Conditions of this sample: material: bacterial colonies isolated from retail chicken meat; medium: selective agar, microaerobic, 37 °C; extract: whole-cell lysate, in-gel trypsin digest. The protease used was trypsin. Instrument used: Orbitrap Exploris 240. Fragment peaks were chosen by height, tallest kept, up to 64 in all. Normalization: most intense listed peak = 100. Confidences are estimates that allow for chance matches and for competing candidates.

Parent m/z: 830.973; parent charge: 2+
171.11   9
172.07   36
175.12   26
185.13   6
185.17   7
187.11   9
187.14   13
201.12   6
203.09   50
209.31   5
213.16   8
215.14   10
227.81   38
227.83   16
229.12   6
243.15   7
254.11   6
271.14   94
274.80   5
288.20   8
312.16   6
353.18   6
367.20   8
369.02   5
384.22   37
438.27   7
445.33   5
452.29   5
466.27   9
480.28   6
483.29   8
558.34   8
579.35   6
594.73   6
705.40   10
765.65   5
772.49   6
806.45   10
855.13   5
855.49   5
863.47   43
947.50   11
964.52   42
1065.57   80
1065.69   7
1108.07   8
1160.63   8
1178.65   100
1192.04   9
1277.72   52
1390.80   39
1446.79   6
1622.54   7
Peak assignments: 175.12 y1, 288.20 y2, 558.34 y5, 705.40 y6, 806.45 y7, 863.47 y8, 964.52 y9, 1065.57 y10, 1178.65 y11, 1277.72 y12, 1390.80 y13, 172.07 b2, 271.14 b3, 384.22 b4, 483.29 b5, 855.49 b9, 1160.63 b12, 947.50 y9-NH3, 254.11 b3-NH3, 367.20 b4-NH3, 466.27 b5-NH3, 579.35 b6-NH3, 243.15 a3, 185.17 internal VL-CO, 187.14 internal LT-CO, 213.16 internal VL, 215.14 internal LT
Peptide call: NGVLVLTTGTFGNVLR (confidence 0.99)
Modified residues: none | Molecular formula: C74H125N21O22 | Calculated mass: 1659.9308 Da | Bonds covered: 13 of 15 | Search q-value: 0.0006 | Observed mass: 1659.931 Da | Order not fixed by the main ion series: N1-G2, N13-V14